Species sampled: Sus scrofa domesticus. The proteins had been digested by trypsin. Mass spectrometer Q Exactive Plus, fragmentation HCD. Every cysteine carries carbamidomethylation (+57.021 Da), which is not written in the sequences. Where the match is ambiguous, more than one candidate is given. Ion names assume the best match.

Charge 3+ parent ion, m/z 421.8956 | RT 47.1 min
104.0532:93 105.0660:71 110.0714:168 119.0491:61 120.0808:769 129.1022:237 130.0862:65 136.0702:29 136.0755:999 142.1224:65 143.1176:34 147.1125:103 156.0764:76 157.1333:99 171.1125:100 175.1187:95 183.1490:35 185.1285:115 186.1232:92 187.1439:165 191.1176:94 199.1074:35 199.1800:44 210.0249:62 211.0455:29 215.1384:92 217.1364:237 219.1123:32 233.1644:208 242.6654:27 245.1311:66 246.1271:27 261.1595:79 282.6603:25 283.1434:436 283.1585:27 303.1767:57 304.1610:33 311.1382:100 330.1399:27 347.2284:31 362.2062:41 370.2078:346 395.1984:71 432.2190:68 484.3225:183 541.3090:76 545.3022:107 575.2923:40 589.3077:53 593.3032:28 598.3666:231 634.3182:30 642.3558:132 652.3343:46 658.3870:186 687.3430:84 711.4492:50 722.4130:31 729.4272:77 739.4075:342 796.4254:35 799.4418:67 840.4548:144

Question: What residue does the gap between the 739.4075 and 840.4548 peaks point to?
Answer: The gap is 101.0473, which matches threonine (T), residue mass 101.0477.

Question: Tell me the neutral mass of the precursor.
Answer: (m/z − 1.00728) × 3 = 1262.665 Da.

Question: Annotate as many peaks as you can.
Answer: 147.11 is y1 +K, 347.23 is y3 +SL, 541.31 is y5 +GH, 642.36 is y6 +T, 739.41 is y7 +P, 370.21 is y7(2+), 840.45 is y8 +T, 311.14 is b2 +YF, 129.10 is y1-H2O, 130.09 is y1-NH3, 283.14 is a2, 171.11 is int TP-CO, 187.14 is int IT-CO, 199.11 is int TP, 215.14 is int IT, 233.16 is int FI-CO, 261.16 is int FI, 362.21 is int FIT, 593.30 is int PTGHSL, 110.07 is immonium H, 120.08 is immonium F, 136.08 is immonium Y

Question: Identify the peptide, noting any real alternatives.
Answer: YFITPTGHSLK
ID confidence: 0.99

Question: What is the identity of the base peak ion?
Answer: Peak at m/z 136.0755, assigned immonium Y: the immonium ion of tyrosine.

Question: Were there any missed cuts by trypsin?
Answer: No missed cleavages.